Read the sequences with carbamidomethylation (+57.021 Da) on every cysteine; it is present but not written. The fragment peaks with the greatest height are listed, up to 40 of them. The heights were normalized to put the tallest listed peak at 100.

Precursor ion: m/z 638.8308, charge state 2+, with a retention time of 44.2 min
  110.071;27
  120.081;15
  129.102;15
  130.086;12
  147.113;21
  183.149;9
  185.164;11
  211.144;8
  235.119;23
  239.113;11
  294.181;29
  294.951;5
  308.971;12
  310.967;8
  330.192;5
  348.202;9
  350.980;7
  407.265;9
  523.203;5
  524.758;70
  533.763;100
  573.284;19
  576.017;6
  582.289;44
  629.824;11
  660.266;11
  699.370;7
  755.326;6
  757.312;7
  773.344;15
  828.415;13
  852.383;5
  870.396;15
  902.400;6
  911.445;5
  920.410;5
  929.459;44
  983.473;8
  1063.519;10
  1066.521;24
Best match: LPHTEYEIFK
Probability: 0.99
Chemical formula: C61H89N13O17
Monoisotopic mass: 1275.6499 Da
Mass error: -2.3 ppm
Matched intensity: 85%
Protein match: Protein APCDD1 (APCDD1, Q8J025)
Taxon: Homo sapiens
Measured neutral mass: 1275.647 Da
Order taken from the database: Y6-E7
What each peak is:
  110.071;27 "H immonium"
  120.081;15 "F immonium"
  129.102;15 "y1-H2O+"
  130.086;12 "y1-NH3+"
  147.113;21 "y1+"
  183.149;9 "a2+"
  185.164;11 "unknown"
  211.144;8 "b2+"
  235.119;23 "int. PH"
  239.113;11 "int. HT"
  294.181;29 "y2+"
  294.951;5 "unknown"
  308.971;12 "unknown"
  310.967;8 "unknown"
  330.192;5 "b3-H2O+"
  348.202;9 "b3+"
  350.980;7 "unknown"
  407.265;9 "y3+"
  523.203;5 "int. TEYE"
  524.758;70 "y8-H2O++"
  533.763;100 "y8++"
  573.284;19 "y9-H2O++"
  576.017;6 "unknown"
  582.289;44 "y9++"
  629.824;11 "parent-H2O++"
  660.266;11 "unknown"
  699.370;7 "y5+"
  755.326;6 "unknown"
  757.312;7 "int. PHTEYE"
  773.344;15 "unknown"
  828.415;13 "y6+"
  852.383;5 "b7-H2O+"
  870.396;15 "b7+"
  902.400;6 "unknown"
  911.445;5 "y7-H2O+"
  920.410;5 "unknown"
  929.459;44 "y7+"
  983.473;8 "b8+"
  1063.519;10 "unknown"
  1066.521;24 "y8+"

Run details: The sample derives from Homo sapiens. Proteolysis: trypsin. The technique used to fragment the peptides was HCD.